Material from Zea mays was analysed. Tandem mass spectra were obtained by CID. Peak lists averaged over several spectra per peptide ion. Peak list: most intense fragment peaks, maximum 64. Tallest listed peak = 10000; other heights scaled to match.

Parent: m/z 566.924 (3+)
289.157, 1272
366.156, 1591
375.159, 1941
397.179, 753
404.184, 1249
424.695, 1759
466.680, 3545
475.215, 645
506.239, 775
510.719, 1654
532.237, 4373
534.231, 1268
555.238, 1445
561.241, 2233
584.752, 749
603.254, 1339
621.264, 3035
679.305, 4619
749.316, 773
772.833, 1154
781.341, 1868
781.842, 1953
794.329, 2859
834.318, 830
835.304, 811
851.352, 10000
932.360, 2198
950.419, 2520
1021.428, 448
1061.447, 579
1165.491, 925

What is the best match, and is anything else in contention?
HATSHSQVGDFGADNR
Assignment confidence: firm

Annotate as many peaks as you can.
[(289.157, "y2"), (366.156, "b7-H2O(2+)"), (375.159, "b7(2+)"), (397.179, "b4"), (404.184, "y3"), (424.695, "b8(2+)"), (475.215, "y4"), (506.239, "a5"), (510.719, "b10(2+)"), (532.237, "y5"), (534.231, "b5"), (561.241, "precursor-NH3(3+)"), (603.254, "b6-H2O"), (621.264, "b6"), (679.305, "y6"), (749.316, "b7"), (772.833, "y15-NH3(2+)"), (781.341, "y15(2+)"), (781.842, "y15(2+) M+1"), (794.329, "y7"), (834.318, "y8-NH3"), (851.352, "y8"), (950.419, "y9"), (1061.447, "y10-NH3"), (1165.491, "y11")]

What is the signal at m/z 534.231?
m/z 534.231 corresponds to b5, i.e. the first 5 residues (HATSH), charge 1+.

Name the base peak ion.
The m/z 851.352 peak is y8, meaning the last 8 residues (GDFGADNR), charge 1+.

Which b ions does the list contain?
b4, b5, b6, b7, b8 and b10.